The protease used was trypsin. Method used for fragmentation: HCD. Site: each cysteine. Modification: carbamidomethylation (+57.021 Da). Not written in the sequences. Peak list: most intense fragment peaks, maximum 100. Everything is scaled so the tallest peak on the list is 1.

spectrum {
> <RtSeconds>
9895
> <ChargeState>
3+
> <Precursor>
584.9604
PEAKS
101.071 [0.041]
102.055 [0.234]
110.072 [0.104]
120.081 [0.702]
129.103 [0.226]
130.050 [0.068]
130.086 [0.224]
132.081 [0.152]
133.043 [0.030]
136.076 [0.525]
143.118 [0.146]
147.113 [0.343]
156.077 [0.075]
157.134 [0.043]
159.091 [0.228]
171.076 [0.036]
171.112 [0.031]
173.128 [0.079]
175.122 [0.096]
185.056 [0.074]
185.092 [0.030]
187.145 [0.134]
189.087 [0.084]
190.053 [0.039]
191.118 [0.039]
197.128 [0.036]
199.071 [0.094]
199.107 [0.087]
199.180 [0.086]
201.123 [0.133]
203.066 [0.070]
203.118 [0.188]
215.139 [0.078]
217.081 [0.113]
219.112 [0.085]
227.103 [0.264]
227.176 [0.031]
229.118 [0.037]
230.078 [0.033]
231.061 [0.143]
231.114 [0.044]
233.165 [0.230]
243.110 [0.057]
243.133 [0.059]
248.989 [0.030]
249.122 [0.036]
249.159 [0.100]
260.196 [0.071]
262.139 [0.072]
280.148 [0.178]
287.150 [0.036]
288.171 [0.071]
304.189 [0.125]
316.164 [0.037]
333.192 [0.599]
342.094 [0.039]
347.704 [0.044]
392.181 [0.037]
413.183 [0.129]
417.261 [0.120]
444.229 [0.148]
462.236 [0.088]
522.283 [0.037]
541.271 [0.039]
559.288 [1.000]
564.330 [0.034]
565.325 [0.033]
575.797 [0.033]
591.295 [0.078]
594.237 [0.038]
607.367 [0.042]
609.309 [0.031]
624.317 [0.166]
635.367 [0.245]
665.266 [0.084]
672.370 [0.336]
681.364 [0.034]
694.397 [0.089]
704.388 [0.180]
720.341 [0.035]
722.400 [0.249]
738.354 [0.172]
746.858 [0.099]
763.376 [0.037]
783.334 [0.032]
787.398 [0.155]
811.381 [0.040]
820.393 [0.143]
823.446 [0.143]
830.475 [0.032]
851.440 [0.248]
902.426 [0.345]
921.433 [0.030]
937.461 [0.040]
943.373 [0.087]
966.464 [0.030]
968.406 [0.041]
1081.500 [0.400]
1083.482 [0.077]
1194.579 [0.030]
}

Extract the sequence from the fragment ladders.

Neutral mass 1751.859 Da (precursor m/z 584.9604, 3+).

Here is the y series, read from the C-terminus and starting from water plus a proton (19.018):
y1 147.113: +128.095 = K
y2 333.192: +186.079 = W
y3 462.236: +129.044 = E
y4 559.288: +97.052 = P
y5 672.370: +113.082 = L/I
y6 787.398: +115.028 = D
y7 902.426: +115.028 = possibly D
The last y ion falls 850.44 short of MH+, which corresponds to an open gap

b series read N-terminus first; origin at a proton (1.007):
b? 417.261: +416.254 = an open gap
b? 564.330: +147.069 = F
b? 635.367: +71.037 = A
b? 722.400: +87.033 = S
b? 851.440: +129.040 = E
b? 966.464: +115.024 = possibly D
b? 1081.500: +115.036 = D
b? 1194.579: +113.079 = L/I

That gives [gap 416.254]FASE[gap 115.024]DLPEWK; these steps do not settle the rest. L stands for leucine or isoleucine, which have the same mass.

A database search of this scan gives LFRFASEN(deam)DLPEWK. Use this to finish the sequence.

Gap 416.254 -> LFR (416.254)
Gap 115.024 -> N(deam) (115.027)
Total: 1751.852 Da calculated, 1751.859 Da from the precursor.

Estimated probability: 99%
Interpreted peaks:
mz,ion
147.113,y1
333.192,y2
462.236,y3
559.288,y4
280.148,y4++
672.370,y5
787.398,y6
902.426,y7
746.858,y12++
820.393,y13++
417.261,b3
564.330,b4
635.367,b5
722.400,b6
851.440,b7
966.464,b8
1081.500,b9
1194.579,b10
129.103,y1-H2O
130.086,y1-NH3
316.164,y2-NH3
444.229,y3-H2O
811.381,y13-H2O++
704.388,b6-H2O
233.165,a2
607.367,a5
823.446,a7
189.087,internal SE-CO
191.118,internal FA-CO
199.071,internal SE-H2O
199.107,internal PE-CO
201.123,internal DL-CO
203.066,internal N(deam)D-CO
217.081,internal SE
219.112,internal FA
227.103,internal PE
229.118,internal DL
231.061,internal N(deam)D
413.183,internal PEW
522.283,internal FRFA
102.055,imm(E)
120.081,imm(F)
159.091,imm(W)